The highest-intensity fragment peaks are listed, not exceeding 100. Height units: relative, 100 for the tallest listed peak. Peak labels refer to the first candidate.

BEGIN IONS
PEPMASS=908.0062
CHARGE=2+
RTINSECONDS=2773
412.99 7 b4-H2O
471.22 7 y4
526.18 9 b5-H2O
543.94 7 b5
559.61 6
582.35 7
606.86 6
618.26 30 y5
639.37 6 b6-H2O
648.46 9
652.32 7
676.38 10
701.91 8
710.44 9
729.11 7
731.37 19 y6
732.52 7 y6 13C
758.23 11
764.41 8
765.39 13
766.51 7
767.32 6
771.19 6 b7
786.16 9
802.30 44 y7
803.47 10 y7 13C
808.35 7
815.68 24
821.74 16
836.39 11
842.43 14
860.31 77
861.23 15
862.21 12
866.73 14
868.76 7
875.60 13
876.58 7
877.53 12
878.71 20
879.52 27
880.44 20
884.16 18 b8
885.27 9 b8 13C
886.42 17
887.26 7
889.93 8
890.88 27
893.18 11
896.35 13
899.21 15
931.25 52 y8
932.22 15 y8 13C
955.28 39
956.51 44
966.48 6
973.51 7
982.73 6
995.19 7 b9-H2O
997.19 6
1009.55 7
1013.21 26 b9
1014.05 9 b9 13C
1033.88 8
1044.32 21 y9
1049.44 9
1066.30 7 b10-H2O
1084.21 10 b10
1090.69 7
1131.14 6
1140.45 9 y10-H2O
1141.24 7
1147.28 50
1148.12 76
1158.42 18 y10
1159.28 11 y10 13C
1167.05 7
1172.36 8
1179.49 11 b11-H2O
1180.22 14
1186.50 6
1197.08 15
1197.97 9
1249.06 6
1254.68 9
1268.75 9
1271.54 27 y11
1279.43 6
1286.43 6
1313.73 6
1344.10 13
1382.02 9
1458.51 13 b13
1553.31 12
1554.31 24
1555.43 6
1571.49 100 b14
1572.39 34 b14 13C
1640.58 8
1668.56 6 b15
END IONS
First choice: TVTEIINLEAIM[+15.9949]NLPK 99%
Mods: oxidation on M12
Molecular formula: C80H139N19O26S
Mass error: +6.6 ppm
Species: Trichococcus patagoniensis
Observed mass: 1813.998 Da

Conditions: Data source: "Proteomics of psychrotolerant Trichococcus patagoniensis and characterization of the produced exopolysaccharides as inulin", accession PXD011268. The sample material stems from Trichococcus patagoniensis. The study examines cold adaptation in the psychrotolerant bacterium Trichococcus patagoniensis, which grows best at 30 °C but can grow below 0 °C and produces exopolysaccharide in the cold. Proteomes of cells grown at 0 °C and 30 °C were compared in quadruplicate cultures. Each sample was split into 4 gel slices, and the exopolysaccharide was characterised. Sample details: strain: DSM 18806T; material: cells; treatment: growth at 0 °C; extract: French press lysate, in-gel tryptic digest; fraction: gel slice b. Protease used: trypsin. Instrument and fragmentation method: LTQ Orbitrap, CID. MS2 resolution: low (0.5 m/z tolerance).